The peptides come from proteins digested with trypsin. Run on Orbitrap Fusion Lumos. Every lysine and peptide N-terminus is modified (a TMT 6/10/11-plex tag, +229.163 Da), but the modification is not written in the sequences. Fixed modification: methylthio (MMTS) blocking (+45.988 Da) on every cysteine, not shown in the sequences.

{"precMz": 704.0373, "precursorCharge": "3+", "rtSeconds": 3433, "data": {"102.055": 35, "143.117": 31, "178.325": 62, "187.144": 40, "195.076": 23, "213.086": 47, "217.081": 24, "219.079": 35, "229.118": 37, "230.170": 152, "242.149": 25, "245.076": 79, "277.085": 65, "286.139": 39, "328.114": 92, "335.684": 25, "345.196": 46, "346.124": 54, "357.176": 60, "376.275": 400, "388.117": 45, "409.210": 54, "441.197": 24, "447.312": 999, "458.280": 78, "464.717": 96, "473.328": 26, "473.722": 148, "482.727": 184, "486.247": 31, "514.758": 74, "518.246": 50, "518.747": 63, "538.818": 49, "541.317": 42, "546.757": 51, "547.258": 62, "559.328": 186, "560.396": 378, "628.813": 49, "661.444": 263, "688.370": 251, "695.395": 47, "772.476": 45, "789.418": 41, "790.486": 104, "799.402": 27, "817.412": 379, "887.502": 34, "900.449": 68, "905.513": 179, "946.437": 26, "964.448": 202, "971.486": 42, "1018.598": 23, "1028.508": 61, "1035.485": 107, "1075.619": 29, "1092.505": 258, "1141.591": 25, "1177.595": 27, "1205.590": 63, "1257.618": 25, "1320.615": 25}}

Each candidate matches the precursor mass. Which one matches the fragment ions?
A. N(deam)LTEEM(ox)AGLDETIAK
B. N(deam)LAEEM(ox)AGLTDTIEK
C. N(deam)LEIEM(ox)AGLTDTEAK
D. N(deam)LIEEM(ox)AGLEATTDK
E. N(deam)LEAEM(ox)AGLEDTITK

A, namely N(deam)LTEEM(ox)AGLDETIAK. A count of matched b and y ions gives 18 for A, 3 for B, 4 for C, 3 for D and 3 for E.

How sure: secure
Annotation: 376.275: y1+ | 447.312: y2+ | 560.396: y3+ | 661.444: y4+ | 790.486: y5+ | 905.513: y6+ | 1018.598: y7+ | 1075.619: y8+ | 345.196: b1+ | 458.280: b2+ | 559.328: b3+ | 688.370: b4+ | 817.412: b5+ | 964.448: b6+ | 1035.485: b7+ | 1092.505: b8+ | 1205.590: b9+ | 1320.615: b10+ | 772.476: y5-H2O+ | 887.502: y6-H2O+ | 541.317: b3-H2O+ | 799.402: b5-H2O+ | 900.449: b6-CH4SO+ | 946.437: b6-H2O+ | 971.486: b7-CH4SO+ | 1028.508: b8-CH4SO+ | 1141.591: b9-CH4SO+ | 789.418: a5+ | 1177.595: a9+ | 217.081: int(DE-CO) | 219.079: int(M(ox)A) | 229.118: int(LD) | 242.149: int(AGL) | 245.076: int(DE) | 277.085: int(EM(ox)) | 286.139: int(GLD) | 328.114: int(DET-H2O) | 346.124: int(DET) | 357.176: int(AGLD) | 102.055: imm. E | 230.170: cleaved tag